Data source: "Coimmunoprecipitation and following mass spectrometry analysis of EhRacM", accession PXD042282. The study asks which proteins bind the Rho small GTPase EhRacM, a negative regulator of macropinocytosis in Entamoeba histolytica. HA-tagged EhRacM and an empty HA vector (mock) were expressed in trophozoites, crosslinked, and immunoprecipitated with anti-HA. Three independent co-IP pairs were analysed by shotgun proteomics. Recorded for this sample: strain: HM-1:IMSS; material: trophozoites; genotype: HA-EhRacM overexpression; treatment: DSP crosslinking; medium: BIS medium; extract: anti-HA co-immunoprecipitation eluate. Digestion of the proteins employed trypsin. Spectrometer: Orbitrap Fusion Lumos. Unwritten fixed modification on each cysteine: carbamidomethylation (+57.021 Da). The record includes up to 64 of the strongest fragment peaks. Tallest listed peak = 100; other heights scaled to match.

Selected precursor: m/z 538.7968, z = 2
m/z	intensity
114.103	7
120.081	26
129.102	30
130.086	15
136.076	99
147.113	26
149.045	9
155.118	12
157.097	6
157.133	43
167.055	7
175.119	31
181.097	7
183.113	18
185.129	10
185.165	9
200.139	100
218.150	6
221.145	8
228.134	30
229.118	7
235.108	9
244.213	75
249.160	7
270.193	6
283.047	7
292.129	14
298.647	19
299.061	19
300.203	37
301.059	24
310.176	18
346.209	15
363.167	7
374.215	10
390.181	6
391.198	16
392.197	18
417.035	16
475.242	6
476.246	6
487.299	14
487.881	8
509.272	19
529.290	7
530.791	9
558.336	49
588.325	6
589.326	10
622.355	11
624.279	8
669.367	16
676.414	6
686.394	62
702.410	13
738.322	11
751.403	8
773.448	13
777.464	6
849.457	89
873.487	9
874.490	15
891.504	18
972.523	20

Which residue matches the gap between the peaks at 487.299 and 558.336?
The gap amounts to 71.037; the matching residue is alanine (A) at residue mass 71.037.

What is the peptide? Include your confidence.
NLYQAIQAR
Posterior probability: 99%

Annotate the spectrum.
Y immonium at 136.076, internal-AI-CO at 157.133, y1+ at 175.119, internal-AI at 185.129, a2+ at 200.139, b2+ at 228.134, internal-YQ at 292.129, internal-YQA at 363.167, y3+ at 374.215, b3+ at 391.198, y4+ at 487.299, y5+ at 558.336, y6-NH3+ at 669.367, y6+ at 686.394, y7+ at 849.457

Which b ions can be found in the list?
b2 and b3.

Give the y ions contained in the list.
y1, y3, y4, y5, y6 and y7.